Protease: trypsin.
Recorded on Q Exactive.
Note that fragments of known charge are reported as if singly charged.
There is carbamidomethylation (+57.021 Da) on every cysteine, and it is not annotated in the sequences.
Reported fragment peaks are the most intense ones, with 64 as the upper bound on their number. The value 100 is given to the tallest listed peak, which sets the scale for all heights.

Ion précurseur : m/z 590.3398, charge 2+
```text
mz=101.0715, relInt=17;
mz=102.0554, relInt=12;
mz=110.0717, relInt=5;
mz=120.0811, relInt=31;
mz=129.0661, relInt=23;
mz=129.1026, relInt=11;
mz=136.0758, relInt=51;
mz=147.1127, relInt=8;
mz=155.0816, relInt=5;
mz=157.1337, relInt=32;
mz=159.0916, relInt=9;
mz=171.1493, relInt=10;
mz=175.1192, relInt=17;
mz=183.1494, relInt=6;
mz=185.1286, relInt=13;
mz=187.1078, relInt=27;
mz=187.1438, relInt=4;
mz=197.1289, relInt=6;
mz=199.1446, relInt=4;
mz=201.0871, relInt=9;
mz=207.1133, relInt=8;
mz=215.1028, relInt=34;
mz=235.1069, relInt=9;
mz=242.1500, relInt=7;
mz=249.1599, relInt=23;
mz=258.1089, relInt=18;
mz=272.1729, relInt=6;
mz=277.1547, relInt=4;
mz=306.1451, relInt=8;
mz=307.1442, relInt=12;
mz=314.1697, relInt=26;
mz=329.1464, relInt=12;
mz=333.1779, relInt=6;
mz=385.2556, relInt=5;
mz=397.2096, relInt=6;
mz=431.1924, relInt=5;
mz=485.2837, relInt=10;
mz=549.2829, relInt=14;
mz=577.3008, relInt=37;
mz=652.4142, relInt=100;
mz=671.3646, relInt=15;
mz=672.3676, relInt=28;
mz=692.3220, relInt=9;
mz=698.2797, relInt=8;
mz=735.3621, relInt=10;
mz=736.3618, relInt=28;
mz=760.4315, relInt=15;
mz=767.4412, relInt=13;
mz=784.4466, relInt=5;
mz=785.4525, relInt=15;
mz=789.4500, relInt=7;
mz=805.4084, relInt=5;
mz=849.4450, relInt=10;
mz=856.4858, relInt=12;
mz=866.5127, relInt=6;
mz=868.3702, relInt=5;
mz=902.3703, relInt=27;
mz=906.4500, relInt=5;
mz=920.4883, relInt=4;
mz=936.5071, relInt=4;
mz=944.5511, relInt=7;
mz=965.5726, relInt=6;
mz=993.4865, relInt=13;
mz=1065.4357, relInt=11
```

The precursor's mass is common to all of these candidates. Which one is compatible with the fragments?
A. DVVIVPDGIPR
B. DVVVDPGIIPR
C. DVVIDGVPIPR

Candidate B. Matched b and y fragment ions: 7 for A, 9 for B and 7 for C.

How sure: 99%
Assigned peaks: y6 = 652.4142 | b2 = 215.1028 | a2 = 187.1078 | b3 = 314.1697 | y1 = 175.1192 | y7 = 767.4412 | y2 = 272.1729 | y9 = 965.5726 | y8 = 866.5127 | y3 = 385.2556